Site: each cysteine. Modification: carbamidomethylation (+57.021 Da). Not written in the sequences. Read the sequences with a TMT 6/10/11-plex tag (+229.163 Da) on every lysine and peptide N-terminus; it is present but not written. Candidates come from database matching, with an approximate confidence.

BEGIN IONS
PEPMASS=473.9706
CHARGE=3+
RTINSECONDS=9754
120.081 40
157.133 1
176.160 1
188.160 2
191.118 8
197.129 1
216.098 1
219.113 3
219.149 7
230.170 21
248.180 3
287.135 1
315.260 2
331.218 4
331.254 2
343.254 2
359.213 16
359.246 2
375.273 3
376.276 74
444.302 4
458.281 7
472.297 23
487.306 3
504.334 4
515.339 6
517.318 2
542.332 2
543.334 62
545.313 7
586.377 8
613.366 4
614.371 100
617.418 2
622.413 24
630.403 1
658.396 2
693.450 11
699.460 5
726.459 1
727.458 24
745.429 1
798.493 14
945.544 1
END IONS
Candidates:
1) ELAAIAFVK, 0.99
PTMs: only the fixed ones
Formula: C62[13C]8H116N12[15N]2O16
Calculated monoisotopic mass: 1418.8903 Da
Explained intensity: 88%
Backbone bonds with an ion: 7 of 8
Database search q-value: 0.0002
Stretches of unproven order: F7-V8
Ion assignments:
y1+: 376.276
y3+: 622.413
y4+: 693.450
b1+: 359.213
b2+: 472.297
b3+: 543.334
b4+: 614.371
b5+: 727.458
b6+: 798.493
y1-NH3+: 359.246
a1+: 331.218
a2+: 444.302
a3+: 515.339
a4+: 586.377
a5+: 699.460
internal AF-CO: 191.118
internal AF: 219.113
imm F: 120.081
intact tag: 230.170

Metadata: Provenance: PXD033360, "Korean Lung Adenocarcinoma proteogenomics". The sample under study is from Homo sapiens. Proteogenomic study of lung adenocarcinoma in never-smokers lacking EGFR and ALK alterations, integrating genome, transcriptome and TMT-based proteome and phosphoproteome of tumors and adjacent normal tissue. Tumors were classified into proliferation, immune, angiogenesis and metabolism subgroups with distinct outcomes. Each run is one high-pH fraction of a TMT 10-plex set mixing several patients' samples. Recorded for this sample: material: lung tissue; clinical group: never-smoker lung adenocarcinoma without EGFR or ALK alteration; extract: tryptic peptides, high-pH reversed-phase fraction, global proteome; fraction: 19. Digested with trypsin. Precursors were fragmented using HCD; instrument: Q Exactive.